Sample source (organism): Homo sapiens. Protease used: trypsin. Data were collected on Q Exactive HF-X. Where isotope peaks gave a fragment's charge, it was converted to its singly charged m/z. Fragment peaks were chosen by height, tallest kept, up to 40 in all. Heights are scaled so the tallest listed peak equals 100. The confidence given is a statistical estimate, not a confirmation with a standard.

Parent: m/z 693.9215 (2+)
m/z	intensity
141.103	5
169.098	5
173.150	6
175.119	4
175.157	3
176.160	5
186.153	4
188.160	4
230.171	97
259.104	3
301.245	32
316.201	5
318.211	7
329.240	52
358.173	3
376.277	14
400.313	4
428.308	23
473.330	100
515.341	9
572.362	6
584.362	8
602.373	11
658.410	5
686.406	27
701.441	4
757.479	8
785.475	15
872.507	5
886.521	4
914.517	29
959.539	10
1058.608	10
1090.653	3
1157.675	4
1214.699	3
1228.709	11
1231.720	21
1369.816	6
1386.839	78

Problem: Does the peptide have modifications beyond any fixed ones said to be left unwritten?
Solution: Yes, it carries a TMT 6/10/11-plex tag on the N-terminus and a TMT 6/10/11-plex tag on K9.

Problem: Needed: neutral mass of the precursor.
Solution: Evaluating 2 × (m/z − 1.00728) gives 1385.828 Da.

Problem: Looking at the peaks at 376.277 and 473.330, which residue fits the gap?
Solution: The step is 97.053; proline (P) has residue mass 97.053 and matches it.

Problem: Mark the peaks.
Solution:
* 230.171 = tag ion
* 259.104 = internal SGN
* 301.245 = a1
* 329.240 = b1
* 358.173 = internal VSGN
* 376.277 = y1
* 400.313 = a2
* 428.308 = b2
* 473.330 = y2
* 515.341 = b3
* 572.362 = b4
* 584.362 = y3-H2O
* 602.373 = y3
* 658.410 = a5
* 686.406 = b5
* 701.441 = y4
* 757.479 = a6
* 785.475 = b6
* 872.507 = y6
* 886.521 = a7
* 914.517 = b7
* 959.539 = y7
* 1058.608 = y8
* 1386.839 = parent

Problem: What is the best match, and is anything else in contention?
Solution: [+229.1629]-VVSGNVEPK[+229.1629]
Reliability: 0.99
Other possibilities: none